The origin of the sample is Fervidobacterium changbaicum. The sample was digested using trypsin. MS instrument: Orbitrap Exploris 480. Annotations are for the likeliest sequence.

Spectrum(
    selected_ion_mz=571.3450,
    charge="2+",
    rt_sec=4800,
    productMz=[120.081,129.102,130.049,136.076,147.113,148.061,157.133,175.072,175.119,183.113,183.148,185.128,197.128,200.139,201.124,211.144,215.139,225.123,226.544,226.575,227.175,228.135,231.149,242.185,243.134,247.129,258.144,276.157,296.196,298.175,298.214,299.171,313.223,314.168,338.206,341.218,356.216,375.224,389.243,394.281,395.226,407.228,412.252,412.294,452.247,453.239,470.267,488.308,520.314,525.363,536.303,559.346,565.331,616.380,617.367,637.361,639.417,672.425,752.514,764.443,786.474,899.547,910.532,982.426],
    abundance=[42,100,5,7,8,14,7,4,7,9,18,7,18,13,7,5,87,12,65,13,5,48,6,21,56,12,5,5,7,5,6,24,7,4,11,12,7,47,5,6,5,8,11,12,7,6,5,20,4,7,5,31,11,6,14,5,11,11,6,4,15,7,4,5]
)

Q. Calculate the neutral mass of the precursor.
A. 1140.675 Da, obtained as 2 × (m/z − 1.00728).

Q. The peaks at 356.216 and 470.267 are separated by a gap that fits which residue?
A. The gap amounts to 114.051; the matching residue is asparagine (N) at residue mass 114.043.

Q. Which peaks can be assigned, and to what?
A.
130.049 y_1-18
148.061 y_1
215.139 a_2
225.123 b_2-18
243.134 b_2
247.129 y_2
298.214 internal-IAI
299.171 internal-NIA
313.223 internal-AIK
338.206 b_3-18
341.218 internal-LLN
356.216 b_3
375.224 y_3
412.294 internal-AIKV
452.247 b_4-18
453.239 b_4-17
470.267 b_4
488.308 y_4
559.346 y_5
565.331 b_5-18
637.361 b_6-17
672.425 y_6
786.474 y_7
899.547 y_8

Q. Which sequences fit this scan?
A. ELLNIAIKVE, confident